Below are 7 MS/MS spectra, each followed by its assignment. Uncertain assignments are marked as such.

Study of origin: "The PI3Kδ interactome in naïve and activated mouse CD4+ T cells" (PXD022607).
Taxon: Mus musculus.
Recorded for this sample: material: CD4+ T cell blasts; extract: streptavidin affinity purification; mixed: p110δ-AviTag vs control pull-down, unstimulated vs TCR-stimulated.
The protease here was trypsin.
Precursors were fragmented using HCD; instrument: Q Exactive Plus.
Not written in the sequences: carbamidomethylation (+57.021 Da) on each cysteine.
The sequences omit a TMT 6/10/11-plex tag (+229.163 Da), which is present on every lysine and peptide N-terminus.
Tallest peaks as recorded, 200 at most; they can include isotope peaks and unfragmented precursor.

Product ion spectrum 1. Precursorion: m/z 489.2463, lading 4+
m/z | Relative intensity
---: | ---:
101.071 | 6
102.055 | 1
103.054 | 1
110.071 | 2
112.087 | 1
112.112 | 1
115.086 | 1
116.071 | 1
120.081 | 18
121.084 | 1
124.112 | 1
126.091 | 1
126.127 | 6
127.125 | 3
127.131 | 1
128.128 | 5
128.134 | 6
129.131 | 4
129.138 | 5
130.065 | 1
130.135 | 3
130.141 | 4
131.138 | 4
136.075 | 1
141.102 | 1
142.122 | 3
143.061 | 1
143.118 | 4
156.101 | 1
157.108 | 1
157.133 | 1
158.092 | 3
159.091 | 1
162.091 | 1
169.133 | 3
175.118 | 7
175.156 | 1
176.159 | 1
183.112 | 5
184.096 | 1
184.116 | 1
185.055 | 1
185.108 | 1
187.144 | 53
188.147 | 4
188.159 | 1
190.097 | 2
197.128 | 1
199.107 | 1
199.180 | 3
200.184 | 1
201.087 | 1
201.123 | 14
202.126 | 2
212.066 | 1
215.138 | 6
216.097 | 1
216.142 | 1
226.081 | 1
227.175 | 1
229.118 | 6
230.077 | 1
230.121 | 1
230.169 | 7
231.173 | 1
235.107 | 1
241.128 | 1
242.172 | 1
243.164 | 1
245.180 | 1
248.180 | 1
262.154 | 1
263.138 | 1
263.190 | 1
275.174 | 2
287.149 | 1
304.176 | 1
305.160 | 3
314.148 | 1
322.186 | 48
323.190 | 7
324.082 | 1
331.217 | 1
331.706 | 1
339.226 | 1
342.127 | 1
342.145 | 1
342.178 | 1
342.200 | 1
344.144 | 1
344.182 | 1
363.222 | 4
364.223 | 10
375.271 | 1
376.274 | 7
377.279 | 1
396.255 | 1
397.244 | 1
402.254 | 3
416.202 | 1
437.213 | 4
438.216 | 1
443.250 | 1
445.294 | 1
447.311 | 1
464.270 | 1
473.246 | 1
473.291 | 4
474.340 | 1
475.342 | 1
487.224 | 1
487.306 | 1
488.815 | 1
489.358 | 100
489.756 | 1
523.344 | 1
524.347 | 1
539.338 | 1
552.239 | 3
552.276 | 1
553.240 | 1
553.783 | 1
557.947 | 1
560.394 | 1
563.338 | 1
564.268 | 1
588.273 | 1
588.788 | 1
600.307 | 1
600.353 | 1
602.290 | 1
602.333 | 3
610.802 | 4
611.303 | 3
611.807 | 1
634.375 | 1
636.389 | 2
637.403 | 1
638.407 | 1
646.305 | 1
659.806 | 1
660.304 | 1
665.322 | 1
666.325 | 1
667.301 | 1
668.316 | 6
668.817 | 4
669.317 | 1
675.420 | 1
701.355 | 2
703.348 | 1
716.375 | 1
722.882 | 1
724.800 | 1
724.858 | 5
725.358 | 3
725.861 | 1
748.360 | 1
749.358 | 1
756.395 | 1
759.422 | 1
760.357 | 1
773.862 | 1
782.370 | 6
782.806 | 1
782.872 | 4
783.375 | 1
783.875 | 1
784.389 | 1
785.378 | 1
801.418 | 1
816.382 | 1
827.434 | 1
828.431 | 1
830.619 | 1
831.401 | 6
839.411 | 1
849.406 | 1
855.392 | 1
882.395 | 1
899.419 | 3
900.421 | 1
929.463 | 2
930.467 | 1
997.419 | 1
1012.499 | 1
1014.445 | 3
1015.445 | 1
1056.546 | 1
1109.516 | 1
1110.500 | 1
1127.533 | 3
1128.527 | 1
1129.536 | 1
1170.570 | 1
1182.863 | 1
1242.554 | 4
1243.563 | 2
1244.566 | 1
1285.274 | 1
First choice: unknown

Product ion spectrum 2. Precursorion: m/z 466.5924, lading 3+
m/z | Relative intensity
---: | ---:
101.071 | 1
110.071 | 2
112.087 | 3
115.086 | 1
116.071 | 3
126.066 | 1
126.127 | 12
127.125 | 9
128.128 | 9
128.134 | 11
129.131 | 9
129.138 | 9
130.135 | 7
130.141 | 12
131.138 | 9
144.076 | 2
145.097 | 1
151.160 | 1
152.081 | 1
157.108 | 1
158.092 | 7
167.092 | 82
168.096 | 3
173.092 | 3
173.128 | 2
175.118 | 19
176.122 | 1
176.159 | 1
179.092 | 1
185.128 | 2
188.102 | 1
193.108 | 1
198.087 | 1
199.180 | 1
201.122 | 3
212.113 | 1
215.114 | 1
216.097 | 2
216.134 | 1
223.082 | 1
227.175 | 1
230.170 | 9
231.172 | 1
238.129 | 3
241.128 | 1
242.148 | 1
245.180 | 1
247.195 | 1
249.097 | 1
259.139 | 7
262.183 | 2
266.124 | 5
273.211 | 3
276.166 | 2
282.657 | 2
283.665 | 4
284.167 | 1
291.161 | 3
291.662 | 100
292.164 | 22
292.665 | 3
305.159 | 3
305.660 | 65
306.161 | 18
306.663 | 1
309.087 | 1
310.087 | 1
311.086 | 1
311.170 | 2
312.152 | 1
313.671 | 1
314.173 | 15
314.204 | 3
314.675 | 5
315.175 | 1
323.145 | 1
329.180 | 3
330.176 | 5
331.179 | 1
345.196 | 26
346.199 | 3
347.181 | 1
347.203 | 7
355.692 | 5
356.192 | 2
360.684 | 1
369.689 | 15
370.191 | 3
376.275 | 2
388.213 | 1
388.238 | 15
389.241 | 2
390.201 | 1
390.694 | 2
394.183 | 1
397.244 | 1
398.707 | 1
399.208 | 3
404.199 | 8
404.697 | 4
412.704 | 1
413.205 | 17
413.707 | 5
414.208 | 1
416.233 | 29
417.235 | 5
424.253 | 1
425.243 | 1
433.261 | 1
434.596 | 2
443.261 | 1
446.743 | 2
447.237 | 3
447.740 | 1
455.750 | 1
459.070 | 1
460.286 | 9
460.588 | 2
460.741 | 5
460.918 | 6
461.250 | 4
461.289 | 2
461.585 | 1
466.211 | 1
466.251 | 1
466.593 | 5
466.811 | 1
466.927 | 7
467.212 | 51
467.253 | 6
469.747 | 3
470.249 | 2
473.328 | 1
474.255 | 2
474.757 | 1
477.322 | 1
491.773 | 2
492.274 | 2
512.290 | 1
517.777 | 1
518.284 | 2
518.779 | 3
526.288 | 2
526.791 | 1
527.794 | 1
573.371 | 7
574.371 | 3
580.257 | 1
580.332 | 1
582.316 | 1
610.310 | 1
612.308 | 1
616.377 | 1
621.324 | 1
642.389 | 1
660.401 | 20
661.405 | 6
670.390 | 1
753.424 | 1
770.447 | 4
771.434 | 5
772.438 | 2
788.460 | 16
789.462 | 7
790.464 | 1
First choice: none found

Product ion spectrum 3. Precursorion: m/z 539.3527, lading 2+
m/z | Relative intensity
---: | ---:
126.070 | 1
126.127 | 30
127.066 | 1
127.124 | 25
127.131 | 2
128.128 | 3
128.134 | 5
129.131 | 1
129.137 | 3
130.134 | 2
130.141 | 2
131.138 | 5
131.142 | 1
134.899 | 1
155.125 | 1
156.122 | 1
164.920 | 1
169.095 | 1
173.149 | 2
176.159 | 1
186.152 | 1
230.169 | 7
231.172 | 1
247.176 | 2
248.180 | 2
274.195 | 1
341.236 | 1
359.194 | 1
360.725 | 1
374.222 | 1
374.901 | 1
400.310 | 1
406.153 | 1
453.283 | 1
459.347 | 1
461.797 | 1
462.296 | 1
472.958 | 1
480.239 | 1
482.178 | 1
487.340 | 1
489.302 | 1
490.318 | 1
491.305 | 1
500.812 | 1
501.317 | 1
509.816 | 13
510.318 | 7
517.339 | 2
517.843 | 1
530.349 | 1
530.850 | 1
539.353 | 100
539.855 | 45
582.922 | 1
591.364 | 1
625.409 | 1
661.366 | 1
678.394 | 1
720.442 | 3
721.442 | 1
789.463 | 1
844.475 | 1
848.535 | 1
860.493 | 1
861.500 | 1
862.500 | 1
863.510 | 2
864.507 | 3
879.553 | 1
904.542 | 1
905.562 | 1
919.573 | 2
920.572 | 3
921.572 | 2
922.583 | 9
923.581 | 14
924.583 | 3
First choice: unidentified

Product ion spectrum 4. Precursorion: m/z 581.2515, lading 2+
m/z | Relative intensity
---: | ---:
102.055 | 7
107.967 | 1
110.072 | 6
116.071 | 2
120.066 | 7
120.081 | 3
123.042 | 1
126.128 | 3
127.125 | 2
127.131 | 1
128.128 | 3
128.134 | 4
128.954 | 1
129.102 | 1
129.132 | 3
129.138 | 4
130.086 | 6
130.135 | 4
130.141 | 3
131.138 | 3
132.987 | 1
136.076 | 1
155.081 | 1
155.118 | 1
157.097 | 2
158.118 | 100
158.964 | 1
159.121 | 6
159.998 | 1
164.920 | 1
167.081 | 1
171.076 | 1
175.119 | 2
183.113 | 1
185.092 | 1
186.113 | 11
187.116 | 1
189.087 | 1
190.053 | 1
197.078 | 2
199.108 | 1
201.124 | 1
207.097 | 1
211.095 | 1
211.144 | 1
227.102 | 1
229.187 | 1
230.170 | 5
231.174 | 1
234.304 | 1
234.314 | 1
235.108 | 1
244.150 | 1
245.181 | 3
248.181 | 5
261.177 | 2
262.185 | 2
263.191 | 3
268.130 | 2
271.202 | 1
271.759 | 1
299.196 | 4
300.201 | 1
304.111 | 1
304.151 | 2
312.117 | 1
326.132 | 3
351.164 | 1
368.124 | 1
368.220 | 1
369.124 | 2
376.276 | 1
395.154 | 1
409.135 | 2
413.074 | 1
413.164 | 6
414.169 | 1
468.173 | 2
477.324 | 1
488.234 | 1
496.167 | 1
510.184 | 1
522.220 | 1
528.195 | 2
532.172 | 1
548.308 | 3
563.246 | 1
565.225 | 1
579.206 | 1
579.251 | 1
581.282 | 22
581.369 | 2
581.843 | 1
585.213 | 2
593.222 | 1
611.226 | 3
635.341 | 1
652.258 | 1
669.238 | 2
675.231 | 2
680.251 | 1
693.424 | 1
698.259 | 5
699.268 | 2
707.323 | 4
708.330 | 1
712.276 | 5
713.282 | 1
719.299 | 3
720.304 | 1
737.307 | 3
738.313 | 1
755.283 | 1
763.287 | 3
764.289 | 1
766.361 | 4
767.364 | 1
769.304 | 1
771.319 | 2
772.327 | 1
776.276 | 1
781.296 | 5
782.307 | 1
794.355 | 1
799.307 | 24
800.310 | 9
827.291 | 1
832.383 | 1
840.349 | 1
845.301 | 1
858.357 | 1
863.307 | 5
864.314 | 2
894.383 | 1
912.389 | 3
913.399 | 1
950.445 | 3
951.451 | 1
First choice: none found

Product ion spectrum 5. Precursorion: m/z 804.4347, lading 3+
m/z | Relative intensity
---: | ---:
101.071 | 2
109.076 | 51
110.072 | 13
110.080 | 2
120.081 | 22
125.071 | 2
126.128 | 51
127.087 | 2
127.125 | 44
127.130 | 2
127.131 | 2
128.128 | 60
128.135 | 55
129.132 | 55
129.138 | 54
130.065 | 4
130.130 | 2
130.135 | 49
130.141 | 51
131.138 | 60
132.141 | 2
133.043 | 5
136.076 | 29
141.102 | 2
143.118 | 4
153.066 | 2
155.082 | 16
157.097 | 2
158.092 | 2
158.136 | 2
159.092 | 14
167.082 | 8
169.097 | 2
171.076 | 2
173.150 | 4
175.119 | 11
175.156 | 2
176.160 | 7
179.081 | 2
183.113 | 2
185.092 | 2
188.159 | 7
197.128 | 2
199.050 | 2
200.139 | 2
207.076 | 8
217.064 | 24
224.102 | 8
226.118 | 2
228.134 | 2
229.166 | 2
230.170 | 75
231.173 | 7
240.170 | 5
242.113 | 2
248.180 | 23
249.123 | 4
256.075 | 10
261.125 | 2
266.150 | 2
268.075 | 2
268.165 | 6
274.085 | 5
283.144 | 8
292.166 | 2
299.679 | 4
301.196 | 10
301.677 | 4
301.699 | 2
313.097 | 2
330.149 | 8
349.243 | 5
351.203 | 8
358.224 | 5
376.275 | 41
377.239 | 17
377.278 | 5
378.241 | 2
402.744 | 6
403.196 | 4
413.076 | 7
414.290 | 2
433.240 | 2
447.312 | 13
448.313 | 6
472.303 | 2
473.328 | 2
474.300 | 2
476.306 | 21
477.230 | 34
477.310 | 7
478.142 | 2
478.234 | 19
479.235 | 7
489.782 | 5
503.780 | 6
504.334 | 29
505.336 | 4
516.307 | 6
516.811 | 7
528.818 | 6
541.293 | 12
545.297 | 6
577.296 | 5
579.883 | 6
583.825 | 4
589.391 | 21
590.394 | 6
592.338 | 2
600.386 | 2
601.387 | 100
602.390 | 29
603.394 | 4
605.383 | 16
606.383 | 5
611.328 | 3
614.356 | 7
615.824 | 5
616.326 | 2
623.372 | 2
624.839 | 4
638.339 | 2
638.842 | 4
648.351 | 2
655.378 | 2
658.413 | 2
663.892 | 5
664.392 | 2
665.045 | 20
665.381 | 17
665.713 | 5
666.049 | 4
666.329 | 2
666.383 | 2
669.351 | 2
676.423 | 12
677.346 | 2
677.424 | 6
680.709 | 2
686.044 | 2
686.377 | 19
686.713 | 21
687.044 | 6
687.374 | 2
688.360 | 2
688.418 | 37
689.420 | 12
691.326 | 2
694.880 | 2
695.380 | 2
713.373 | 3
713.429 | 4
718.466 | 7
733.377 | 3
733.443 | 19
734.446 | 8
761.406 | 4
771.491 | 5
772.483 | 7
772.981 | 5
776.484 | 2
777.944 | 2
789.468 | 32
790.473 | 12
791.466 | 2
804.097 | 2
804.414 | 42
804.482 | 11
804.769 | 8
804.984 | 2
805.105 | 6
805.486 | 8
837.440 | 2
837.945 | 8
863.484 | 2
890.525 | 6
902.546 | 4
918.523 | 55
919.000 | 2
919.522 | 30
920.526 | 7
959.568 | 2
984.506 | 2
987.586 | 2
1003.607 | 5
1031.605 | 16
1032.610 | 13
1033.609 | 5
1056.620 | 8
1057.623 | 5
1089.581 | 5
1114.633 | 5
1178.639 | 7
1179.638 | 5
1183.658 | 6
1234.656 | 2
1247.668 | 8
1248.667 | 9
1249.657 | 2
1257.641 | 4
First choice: no peptide assigned

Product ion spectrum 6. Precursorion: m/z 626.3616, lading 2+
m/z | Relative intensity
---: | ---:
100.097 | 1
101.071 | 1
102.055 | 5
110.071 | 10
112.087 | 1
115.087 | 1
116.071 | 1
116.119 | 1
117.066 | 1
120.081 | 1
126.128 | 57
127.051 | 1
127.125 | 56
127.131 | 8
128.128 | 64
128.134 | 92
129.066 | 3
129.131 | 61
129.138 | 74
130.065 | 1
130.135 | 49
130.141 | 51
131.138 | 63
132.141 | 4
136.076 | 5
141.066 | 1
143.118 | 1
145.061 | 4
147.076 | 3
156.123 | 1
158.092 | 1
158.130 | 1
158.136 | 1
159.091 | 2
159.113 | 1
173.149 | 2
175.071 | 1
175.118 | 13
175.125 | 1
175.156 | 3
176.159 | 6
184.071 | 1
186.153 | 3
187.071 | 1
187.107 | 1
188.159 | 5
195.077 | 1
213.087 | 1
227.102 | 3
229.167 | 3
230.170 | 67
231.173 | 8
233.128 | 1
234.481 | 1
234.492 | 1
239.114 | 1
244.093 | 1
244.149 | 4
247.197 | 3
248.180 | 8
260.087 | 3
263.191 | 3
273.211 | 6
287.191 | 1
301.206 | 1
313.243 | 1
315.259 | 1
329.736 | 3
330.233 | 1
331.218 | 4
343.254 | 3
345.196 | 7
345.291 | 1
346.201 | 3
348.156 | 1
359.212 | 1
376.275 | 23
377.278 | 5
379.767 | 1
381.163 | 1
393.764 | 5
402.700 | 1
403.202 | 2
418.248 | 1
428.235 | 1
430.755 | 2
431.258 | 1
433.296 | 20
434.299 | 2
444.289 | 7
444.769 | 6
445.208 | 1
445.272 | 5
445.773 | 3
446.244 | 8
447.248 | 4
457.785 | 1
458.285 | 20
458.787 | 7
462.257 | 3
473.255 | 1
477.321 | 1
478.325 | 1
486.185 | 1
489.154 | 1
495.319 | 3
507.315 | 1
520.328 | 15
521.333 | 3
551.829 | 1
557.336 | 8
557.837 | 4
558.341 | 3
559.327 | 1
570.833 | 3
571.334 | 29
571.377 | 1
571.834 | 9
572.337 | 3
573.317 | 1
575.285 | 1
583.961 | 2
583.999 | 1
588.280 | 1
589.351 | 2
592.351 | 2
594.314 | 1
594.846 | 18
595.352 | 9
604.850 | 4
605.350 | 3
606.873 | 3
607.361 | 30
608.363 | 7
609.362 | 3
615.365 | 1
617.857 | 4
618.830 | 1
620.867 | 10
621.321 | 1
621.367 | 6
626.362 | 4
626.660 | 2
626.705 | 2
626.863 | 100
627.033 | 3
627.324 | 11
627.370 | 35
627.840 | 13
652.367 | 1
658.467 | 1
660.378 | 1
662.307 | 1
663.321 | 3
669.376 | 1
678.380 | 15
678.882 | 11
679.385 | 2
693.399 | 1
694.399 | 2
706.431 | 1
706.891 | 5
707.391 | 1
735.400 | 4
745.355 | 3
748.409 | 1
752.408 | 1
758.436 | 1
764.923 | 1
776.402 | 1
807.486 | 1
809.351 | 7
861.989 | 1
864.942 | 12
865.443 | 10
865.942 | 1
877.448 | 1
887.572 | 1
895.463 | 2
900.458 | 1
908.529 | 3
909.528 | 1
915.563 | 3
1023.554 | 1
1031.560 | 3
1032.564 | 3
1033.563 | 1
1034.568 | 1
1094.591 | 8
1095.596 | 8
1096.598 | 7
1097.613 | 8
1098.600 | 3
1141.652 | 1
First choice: unknown

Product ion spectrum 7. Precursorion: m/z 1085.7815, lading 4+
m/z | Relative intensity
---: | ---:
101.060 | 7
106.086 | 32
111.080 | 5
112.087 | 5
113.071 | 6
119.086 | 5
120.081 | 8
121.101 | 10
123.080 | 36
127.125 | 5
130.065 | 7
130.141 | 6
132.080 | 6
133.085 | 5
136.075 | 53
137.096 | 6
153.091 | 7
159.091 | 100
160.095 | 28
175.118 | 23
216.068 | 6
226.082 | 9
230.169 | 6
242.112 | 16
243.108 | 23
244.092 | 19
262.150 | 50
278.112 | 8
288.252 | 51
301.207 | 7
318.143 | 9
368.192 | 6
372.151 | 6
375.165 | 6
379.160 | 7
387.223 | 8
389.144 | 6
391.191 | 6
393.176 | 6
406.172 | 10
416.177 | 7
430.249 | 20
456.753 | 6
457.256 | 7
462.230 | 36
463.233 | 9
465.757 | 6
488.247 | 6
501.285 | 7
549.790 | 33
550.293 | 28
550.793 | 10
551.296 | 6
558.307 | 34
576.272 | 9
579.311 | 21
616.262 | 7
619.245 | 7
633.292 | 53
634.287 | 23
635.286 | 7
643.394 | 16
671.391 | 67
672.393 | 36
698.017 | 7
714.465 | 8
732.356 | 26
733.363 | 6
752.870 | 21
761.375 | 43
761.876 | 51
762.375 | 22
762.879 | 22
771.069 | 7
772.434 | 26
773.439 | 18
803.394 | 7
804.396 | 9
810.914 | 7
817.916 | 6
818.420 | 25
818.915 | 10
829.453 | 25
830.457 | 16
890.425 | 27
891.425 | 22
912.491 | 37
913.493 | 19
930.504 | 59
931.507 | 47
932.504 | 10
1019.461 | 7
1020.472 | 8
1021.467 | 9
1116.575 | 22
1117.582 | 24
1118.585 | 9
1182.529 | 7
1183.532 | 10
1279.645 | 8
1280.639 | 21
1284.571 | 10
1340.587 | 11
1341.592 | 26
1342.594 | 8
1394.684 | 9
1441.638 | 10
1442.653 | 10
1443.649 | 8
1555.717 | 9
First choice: none found